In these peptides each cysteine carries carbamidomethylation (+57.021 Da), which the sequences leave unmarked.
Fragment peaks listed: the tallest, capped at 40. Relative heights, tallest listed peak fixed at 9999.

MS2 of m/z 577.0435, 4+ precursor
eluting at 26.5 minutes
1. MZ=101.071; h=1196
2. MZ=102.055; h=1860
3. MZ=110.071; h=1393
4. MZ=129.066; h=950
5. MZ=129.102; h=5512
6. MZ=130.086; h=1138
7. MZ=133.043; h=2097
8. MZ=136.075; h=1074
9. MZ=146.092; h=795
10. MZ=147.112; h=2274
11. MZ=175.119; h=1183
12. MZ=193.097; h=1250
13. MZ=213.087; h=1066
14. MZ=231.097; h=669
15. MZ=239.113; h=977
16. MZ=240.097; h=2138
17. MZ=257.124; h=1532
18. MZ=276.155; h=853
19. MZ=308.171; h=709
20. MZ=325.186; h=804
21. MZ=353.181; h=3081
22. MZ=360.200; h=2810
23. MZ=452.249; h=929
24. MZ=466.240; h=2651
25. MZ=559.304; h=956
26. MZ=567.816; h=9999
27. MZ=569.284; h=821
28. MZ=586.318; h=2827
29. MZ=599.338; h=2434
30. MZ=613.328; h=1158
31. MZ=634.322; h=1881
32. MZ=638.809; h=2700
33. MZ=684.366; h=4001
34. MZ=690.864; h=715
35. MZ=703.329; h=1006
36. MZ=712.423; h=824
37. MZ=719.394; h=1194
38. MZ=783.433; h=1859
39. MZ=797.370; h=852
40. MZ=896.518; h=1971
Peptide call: KLEEVLSTEGAEENGNSDKKK [90%]
Mass error: +0.2 ppm
Cleavages seen: 5 of 20
Peak labels: [(147.112, "y1 +K"), (638.809, "y12²⁺"), (703.329, "y13²⁺ +E"), (797.370, "y15²⁺ +ST"), (599.338, "b5"), (712.423, "b6 +L"), (129.102, "y1-H2O"), (130.086, "y1-NH3"), (102.055, "Imm-E")]

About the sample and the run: Source species: Homo sapiens. Proteolysis: trypsin. Acquired with HCD fragmentation.